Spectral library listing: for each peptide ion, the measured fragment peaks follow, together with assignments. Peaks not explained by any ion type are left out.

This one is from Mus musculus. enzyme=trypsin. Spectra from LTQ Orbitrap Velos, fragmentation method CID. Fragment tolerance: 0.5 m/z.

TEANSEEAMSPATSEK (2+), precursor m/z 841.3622
632.35 (Intensität 49) [b6 or y6]
719.49 (Intensität 100) [y7]
720.48 (Intensität 26) [y7 M+1]
726.63 (Intensität 19) [y14++]
850.64 (Intensität 19) [y8]
921.48 (Intensität 46) [y9]
922.59 (Intensität 31) [y9 M+1]
945.53 (Intensität 16) [b9-H2O]
1050.59 (Intensität 39) [y10]
1051.61 (Intensität 20) [y10 M+1]
1179.56 (Intensität 14) [y11]
1266.55 (Intensität 23) [y12]
Posterior probability: 0.99